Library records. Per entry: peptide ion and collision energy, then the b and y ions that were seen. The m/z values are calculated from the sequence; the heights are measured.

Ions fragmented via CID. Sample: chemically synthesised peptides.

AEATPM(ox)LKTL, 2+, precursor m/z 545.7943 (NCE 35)
201.087	30 b2
233.150	20 y2
272.124	14 b3
311.186	1 y5 2+
359.712	12 y6 2+
361.245	15 y3
373.172	37 b4
410.236	3 y7 2+
429.723	3 b8 2+
445.754	9 y8 2+
470.225	1 b5
474.329	9 y4
480.247	34 b9 2+
510.276	3 y9 2+
617.260	7 b6
621.364	2 y5
718.417	100 y6
730.344	12 b7
819.464	29 y7
858.439	30 b8
890.502	42 y8
959.487	11 b9
1019.544	1 y9

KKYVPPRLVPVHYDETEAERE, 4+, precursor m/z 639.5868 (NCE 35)
206.132	1 b5 3+
210.634	1 b3 2+
217.106	1 y3 2+
238.483	1 b6 3+
257.197	6 b2
260.168	1 b4 2+
304.162	10 y2
317.146	1 y5 2+
328.211	2 b8 3+
357.221	1 b6 2+
361.234	1 b9 3+
420.261	4 b3
426.608	1 b11 3+
432.191	1 y7 2+
433.204	8 y3
435.271	5 b7 2+
472.294	1 b12 3+
492.220	2 y12 3+
504.241	34 y4
519.329	9 b4
525.242	3 y13 3+
541.348	9 b9 2+
562.937	3 y14 3+
571.236	9 y9 2+
589.874	12 b10 2+
608.005	87 b15 3+
616.382	11 b5
633.284	8 y5
639.765	1 y10 2+
647.322	2 y16 3+
679.673	100 y17 3+
689.299	2 y11 2+
707.938	67 b12 2+
708.381	67 b18 3+
712.695	13 y18 3+
713.434	24 b6
734.332	40 y6
737.826	15 y12 2+
751.395	9 b19 3+
787.360	3 y13 2+
789.469	5 b13 2+
843.902	3 y14 2+
863.374	40 y7
869.536	1 b7
911.504	4 b15 2+
970.479	3 y16 2+
978.401	58 y8
982.620	1 b8
1019.005	57 y17 2+
1026.549	1 b17 2+
1068.540	12 y18 2+
1081.688	2 b9
1126.589	1 b19 2+
1141.464	44 y9
1150.071	14 y19 2+
1178.741	1 b10
1277.809	1 b11
1278.523	3 y10
1377.592	1 y11
1474.645	1 y12

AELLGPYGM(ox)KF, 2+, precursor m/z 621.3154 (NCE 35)
201.087	15 b2
294.181	5 y2
314.171	46 b3
331.154	1 y5 2+
379.681	1 y6 2+
408.191	2 y7 2+
427.255	20 b4
441.217	2 y3
464.733	4 y8 2+
484.277	12 b5
498.238	13 y4
521.276	35 y9 2+
538.776	33 b10 2+
581.329	2 b6
585.797	4 y10 2+
661.301	2 y5
744.393	8 b7
758.354	32 y6
801.414	1 b8
815.376	100 y7
928.460	23 y8
948.450	8 b9
1041.544	10 y9
1076.544	5 b10

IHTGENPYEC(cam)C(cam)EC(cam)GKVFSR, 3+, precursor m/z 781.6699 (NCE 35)
251.150	10 b2
262.151	1 y2
318.695	1 y5 2+
347.206	1 y6 2+
352.198	2 b3
375.182	1 b7 2+
409.219	2 y3
427.221	2 y7 2+
491.742	1 y8 2+
508.288	3 y4
521.235	1 b9 2+
538.262	1 b5
571.758	1 y9 2+
601.251	1 b10 2+
636.383	1 y5
651.773	4 y10 2+
652.305	5 b6
681.266	1 b11 2+
693.404	2 y6
716.294	2 y11 2+
745.787	4 b12 2+
749.358	4 b7
797.826	1 y12 2+
825.803	1 b13 2+
846.352	12 y13 2+
853.435	2 y7
854.313	1 b14 2+
912.421	1 b8
918.361	1 b15 2+
967.895	4 y15 2+
982.477	1 y8
1041.429	2 b17 2+
1041.464	2 b9
1046.930	100 y17 2+
1084.945	1 b18 2+
1142.508	1 y9
1201.494	1 b10
1302.539	2 y10
1431.581	1 y11
1490.568	1 b12
1594.645	1 y12
1650.598	1 b13
1691.698	1 y13
1707.620	1 b14
1805.740	1 y14

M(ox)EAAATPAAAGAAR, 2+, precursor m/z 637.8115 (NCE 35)
246.156	1 y2
277.085	15 b2
294.167	1 y7 2+
317.193	1 y3
342.693	1 y8 2+
348.122	30 b3
374.215	8 y4
393.217	1 y9 2+
419.159	23 b4
445.252	7 y5
464.254	1 y11 2+
490.197	22 b5
499.773	2 y12 2+
516.289	3 y6
564.294	1 y13 2+
587.326	2 y7
591.244	36 b6
684.379	100 y8
688.297	1 b7
759.334	1 b8
785.426	59 y9
830.371	2 b9
856.464	54 y10
901.408	4 b10
927.501	42 y11
958.430	1 b11
998.538	20 y12
1029.467	1 b12
1100.504	1 b13
1127.580	1 y13

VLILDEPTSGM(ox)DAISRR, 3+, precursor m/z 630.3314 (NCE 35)
209.630	1 y3 2+
213.160	8 b2
266.172	1 y4 2+
301.690	1 y5 2+
326.244	8 b3
331.220	1 y2
359.204	1 y6 2+
418.252	1 y3
439.328	3 b4
461.232	1 y8 2+
504.748	1 y9 2+
531.336	1 y4
554.355	2 b5
555.272	1 y10 2+
602.373	2 y5
603.798	11 y11 2+
668.320	10 y12 2+
683.397	2 b6
725.833	42 y13 2+
782.375	55 y14 2+
838.917	100 y15 2+
864.436	1 y7
881.498	1 b8
895.459	2 y16 2+
921.457	1 y8
968.530	1 b9
1008.489	1 y9
1025.551	1 b10
1287.614	1 b12

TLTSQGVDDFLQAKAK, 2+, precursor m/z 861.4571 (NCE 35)
316.187	7 b3
346.245	6 y3
403.219	2 b4
417.282	12 y4
518.277	4 y9 2+
531.277	8 b5
545.341	13 y5
588.299	9 b6
596.322	6 y11 2+
658.425	16 y6
660.351	9 y12 2+
687.367	16 b7
703.867	41 y13 2+
754.391	100 y14 2+
788.404	26 b15 2+
802.394	15 b8
805.493	67 y7
810.933	17 y15 2+
917.421	22 b9
920.520	50 y8
1035.547	58 y9
1064.490	4 b10
1134.615	17 y10
1177.573	5 b11
1191.637	83 y11
1305.632	8 b12
1319.695	8 y12
1376.669	6 b13
1406.727	13 y13
1504.764	7 b14
1507.775	10 y14
1575.801	16 b15

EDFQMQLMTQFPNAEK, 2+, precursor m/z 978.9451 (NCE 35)
276.155	2 y2
347.193	3 y3
392.145	1 b3
461.235	2 y4
520.204	4 b4
533.255	1 y9 2+
558.288	80 y5
651.244	11 b5
705.357	100 y6
719.347	2 y12 2+
779.303	13 b6
783.376	6 y13 2+
833.415	21 y7
856.910	15 y14 2+
892.387	26 b7
934.463	78 y8
1023.427	30 b8
1065.503	63 y9
1124.475	12 b9
1178.587	35 y10
1252.534	40 b10
1306.646	24 y11
1399.602	53 b11
1437.687	15 y12
1496.655	1 b12
1565.745	1 y13
1610.698	2 b13
1681.735	6 b14
1712.813	1 y14
1810.777	6 b15